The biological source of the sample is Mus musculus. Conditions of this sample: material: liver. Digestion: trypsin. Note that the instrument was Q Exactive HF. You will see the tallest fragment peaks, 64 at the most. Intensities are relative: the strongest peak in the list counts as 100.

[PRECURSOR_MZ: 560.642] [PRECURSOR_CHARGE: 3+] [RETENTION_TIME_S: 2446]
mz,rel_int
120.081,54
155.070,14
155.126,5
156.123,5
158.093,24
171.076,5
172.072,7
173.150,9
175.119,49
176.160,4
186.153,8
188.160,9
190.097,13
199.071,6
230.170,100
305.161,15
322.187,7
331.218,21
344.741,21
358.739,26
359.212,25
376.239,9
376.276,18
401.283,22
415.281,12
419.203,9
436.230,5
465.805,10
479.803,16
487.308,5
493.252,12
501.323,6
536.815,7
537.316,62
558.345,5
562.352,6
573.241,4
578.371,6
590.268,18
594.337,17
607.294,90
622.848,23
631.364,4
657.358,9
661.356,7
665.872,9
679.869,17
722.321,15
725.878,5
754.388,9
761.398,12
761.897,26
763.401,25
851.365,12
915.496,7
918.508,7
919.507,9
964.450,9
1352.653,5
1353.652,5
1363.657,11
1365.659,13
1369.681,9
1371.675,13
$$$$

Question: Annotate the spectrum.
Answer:
m/z 230.170: intact tag
m/z 607.294: y5
m/z 537.316: b5++
m/z 120.081: immonium F
m/z 175.119: y1
m/z 358.739: b2++
m/z 359.212: b1
m/z 158.093: y1-NH3
m/z 622.848: b7++
m/z 331.218: a1
m/z 590.268: y5-NH3
m/z 679.869: b8++
m/z 594.337: b6++
m/z 479.803: b4++
m/z 722.321: y6
m/z 305.161: y2-NH3
m/z 493.252: y4
m/z 851.365: y7
m/z 415.281: b3++
m/z 964.450: y8
m/z 419.203: y3-NH3
m/z 322.187: y2
m/z 172.072: internal NG
m/z 661.356: y9++
m/z 436.230: y3

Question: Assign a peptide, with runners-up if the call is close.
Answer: [+229.1629]-EK[+229.1629]IEDNGNFR
Reliability: 99%
Other contenders: none found

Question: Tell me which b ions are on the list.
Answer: b1, b2, b3, b4, b5, b6, b7 and b8.

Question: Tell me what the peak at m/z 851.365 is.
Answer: That peak, m/z 851.365, is y7: the last 7 residues (EDNGNFR), charge 1+.